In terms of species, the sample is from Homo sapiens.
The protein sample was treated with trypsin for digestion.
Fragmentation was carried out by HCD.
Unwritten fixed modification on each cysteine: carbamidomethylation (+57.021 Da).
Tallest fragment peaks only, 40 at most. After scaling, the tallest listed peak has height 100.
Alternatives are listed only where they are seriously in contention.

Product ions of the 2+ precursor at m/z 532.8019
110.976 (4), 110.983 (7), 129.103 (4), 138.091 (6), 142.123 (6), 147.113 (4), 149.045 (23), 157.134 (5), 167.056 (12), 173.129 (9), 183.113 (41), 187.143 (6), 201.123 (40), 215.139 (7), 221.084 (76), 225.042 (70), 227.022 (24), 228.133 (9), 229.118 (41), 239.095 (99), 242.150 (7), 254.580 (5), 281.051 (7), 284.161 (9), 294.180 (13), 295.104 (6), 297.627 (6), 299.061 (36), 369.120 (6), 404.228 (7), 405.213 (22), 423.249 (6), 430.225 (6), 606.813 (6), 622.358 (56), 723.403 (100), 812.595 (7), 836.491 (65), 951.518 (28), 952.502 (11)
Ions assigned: 723.40 y(6) | 836.49 y(7) | 622.36 y(5) | 229.12 b(2) | 201.12 a(2) | 951.52 y(8) | 405.21 y(3)-17 | 294.18 y(2) | 215.14 IT internal | 404.23 y(3)-18 | 242.15 LQ internal | 187.14 IT-28 internal | 129.10 y(1)-18 | 147.11 y(1)
Leading candidate: LN(+0.98)ITSLQFK (prob. 0.99)
Calculated mass: 1063.5914 Da; Explained intensity: 44%; Cleavages seen: 6 of 8; Species: Homo sapiens; Precursor neutral mass: 1063.589 Da; Stretches of unproven order: S5-Q7